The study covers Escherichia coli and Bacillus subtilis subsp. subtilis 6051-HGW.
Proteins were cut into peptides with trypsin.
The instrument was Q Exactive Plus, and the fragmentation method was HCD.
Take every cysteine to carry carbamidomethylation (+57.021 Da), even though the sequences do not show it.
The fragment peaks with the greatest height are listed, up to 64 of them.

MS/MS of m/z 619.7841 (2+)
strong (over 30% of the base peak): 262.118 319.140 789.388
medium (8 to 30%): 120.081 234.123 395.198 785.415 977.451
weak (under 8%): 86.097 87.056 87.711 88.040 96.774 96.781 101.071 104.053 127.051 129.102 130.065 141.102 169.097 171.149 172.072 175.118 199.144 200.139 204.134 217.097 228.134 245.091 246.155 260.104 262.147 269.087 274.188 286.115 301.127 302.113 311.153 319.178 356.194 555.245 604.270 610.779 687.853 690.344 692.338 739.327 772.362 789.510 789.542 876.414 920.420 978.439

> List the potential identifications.
1. NFGMPAPEGYR: 99%

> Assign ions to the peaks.
789.388: y7, 319.140: b3, 262.118: b2, 234.123: a2, 977.451: y9, 120.081: imm. F, 395.198: y3, 245.091: b2-NH3, 302.113: b3-NH3, 175.118: y1, 311.153: y5^2, 104.053: imm. M, 920.420: y8, 692.338: y6, 604.270: y5-NH3, 169.097: int. PA, 610.779: precursor-H2O^2, 301.127: b3-H2O, 772.362: y7-NH3, 87.056: a1, 141.102: int. PA-CO